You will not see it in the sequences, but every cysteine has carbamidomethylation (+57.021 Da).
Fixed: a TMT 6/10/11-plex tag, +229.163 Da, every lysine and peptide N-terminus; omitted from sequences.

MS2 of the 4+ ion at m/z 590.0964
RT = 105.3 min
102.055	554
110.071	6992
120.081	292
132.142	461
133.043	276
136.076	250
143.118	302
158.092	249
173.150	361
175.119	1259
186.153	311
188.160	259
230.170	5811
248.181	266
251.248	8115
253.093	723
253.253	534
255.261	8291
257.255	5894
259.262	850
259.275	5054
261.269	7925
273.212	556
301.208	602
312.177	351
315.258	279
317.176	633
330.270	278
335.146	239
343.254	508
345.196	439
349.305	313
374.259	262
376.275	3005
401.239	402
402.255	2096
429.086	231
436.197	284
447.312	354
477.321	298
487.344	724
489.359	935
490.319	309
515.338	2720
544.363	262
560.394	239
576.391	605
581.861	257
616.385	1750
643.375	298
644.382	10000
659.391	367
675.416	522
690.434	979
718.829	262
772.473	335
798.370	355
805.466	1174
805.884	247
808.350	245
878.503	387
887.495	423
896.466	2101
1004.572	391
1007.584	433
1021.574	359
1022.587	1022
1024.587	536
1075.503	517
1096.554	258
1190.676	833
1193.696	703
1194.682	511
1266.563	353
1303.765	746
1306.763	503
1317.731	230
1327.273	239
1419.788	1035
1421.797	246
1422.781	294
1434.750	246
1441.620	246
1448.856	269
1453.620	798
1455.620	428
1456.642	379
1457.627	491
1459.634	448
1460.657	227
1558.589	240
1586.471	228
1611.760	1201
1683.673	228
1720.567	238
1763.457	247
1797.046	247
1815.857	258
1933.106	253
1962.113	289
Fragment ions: 644.382 is b4, 110.071 is imm. H, 230.170 is intact tag, 376.275 is y1, 515.338 is b3, 896.466 is b6, 402.255 is b2, 616.385 is a4, 805.466 is y5, 690.434 is y4, 489.359 is y2, 487.344 is a3, 576.391 is y3, 301.208 is b1, 273.212 is a1, 102.055 is imm. E, 659.391 is internal SVKD, 544.363 is internal SVK, 374.259 is a2, 581.861 is y6++
Sequence: ATLEHDISVKDNSLK
Match confidence: 99%
Could also be: none found
Mods: only the fixed ones
Formula: C95[13C]12H180N23[15N]3O32
Precursor mass error: -0.2 ppm
Bonds covered: 11 of 14
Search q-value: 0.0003
Measured neutral mass: 2356.356 Da

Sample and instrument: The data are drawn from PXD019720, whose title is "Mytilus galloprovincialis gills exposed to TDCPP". Sample source (organism): Mytilus galloprovincialis. Sample details: run type: fraction series; material: gills; mixed conditions: control, solvent control (acetone) and TDCPP 10 µg/L at 7 and 28 days; extract: high pH reversed-phase peptide fraction; fraction: fraction 5. Proteins were subjected to digestion with trypsin. Note that the instrument was LTQ Orbitrap Elite.